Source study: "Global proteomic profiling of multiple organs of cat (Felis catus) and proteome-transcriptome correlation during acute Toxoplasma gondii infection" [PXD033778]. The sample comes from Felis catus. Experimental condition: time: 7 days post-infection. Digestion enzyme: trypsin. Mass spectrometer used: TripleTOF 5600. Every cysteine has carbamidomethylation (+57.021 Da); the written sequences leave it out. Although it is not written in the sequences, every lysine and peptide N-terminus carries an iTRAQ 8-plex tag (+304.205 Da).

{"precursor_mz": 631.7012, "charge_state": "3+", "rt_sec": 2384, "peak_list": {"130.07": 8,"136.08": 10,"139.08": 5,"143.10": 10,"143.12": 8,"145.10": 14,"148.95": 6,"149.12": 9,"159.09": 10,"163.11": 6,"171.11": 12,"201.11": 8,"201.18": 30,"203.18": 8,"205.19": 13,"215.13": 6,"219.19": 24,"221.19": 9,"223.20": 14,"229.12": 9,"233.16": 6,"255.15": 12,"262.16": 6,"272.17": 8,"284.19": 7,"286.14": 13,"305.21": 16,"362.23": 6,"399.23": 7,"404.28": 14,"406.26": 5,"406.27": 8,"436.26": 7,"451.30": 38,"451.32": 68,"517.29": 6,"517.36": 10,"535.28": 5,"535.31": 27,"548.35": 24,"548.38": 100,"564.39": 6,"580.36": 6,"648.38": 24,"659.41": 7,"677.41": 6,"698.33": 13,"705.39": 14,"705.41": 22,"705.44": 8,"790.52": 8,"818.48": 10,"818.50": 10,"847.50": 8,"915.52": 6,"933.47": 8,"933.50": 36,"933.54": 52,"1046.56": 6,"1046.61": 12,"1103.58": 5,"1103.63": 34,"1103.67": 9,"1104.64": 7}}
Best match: TELGLDLGLEPK
Reliability: high, 90%
Modifications: only the fixed ones; Formula: C71[13C]14H145N19[15N]2O26; Mass error: -13.8 ppm; Bonds covered: 11 of 11; Taxon: Felis catus; Measured neutral mass: 1892.082 Da
Annotated peaks: 451.32 y1+, 548.38 y2+, 677.41 y3+, 406.26 b1+, 535.31 b2+, 648.38 b3+, 705.41 b4+, 818.50 b5+, 933.50 b6+, 1046.61 b7+, 1103.63 b8+, 659.41 y3-H2O+, 517.29 b2-H2O+, 915.52 b6-H2O+, 286.14 GLD internal, 305.21 whole tag